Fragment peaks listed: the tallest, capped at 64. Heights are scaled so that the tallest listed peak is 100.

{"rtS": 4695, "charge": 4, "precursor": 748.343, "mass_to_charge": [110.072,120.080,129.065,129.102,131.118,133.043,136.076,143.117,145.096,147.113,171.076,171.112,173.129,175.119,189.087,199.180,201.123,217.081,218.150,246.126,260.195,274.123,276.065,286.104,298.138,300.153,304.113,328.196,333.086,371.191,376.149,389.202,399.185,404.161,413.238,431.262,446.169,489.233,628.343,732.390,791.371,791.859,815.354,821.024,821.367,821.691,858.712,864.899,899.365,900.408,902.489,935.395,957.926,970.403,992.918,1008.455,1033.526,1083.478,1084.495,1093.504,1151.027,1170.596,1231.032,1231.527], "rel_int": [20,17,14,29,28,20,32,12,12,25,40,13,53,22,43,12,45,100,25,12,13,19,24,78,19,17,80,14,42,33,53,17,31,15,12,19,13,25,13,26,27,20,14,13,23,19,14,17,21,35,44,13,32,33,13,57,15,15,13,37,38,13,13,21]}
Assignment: TDSILC(cam)DGLTDAFHNC(cam)HMGITAENVAK
Probability correct: 99%
Mods: carbamidomethylation on C6 and carbamidomethylation on C16; Theoretical neutral mass: 2989.3368 Da; Share of listed intensity explained: 66%; From protein: Acetyl-CoA acetyltransferase, cytosolic (ACAT2, Q9BWD1); Protein positions: 143-169; Protein's organism: Homo sapiens; Observed mass: 2989.343 Da
Interpreted peaks: 110.072 -> imm H, 120.080 -> imm F, 129.102 -> y1-H2O, 133.043 -> imm C(cam), 143.117 -> int GL-CO, 147.113 -> y1, 171.112 -> int GL, 189.087 -> a2, 201.123 -> y2-NH3, 217.081 -> b2, 218.150 -> y2, 246.126 -> int LC(cam)-CO, 274.123 -> int LC(cam), 276.065 -> int C(cam)D, 286.104 -> b3-H2O, 304.113 -> b3, 333.086 -> int C(cam)DG, 399.185 -> b4-H2O, 431.262 -> y4, 446.169 -> int LC(cam)DG, 732.390 -> y7, 791.371 -> y14 2+, 821.024 -> y22 3+, 858.712 -> y23 3+, 864.899 -> y15 2+, 900.408 -> y16 2+, 902.489 -> y9, 957.926 -> y17 2+, 970.403 -> b17-H2O 2+, 1008.455 -> y18 2+, 1033.526 -> y10, 1084.495 -> y20-H2O 2+, 1093.504 -> y20 2+, 1151.027 -> y21 2+, 1170.596 -> y11, 1231.032 -> y22 2+, 1231.527 -> y22 2+ isotope

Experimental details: This sample is of Homo sapiens origin. Experimental condition: material: liver tissue; method: LC-MS/MS, Q Exactive HF. The method of fragmentation was HCD.